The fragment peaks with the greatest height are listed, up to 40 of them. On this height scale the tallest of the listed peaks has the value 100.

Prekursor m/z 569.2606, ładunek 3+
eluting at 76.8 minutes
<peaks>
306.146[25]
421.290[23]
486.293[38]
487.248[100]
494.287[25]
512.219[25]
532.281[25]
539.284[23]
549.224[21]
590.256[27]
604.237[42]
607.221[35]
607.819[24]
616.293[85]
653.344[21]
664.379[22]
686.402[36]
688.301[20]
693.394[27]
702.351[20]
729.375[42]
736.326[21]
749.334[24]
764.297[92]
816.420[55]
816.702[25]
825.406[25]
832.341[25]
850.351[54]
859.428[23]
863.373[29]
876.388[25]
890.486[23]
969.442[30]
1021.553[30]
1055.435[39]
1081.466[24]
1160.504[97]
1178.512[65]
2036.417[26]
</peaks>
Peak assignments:
y5: 487.25
y11-18: 1160.50
b7: 764.30
y6: 616.29
y11: 1178.51
y7: 729.38
b8: 863.37
y8-18: 825.41
y10: 1081.47
y13-17^2: 688.30
First choice: VDVDVPDVNIEGPDAK and an aluminium ion in place of three protons (+23.958 Da), position not fixed by the fragments, possible, 40%

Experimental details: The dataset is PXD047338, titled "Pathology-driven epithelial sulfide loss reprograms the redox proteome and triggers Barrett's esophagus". Species: Homo sapiens. Conditions of this sample: material: esophageal biopsy. Proteolytic enzyme: trypsin. Mass spectrometer: timsTOF Pro 2.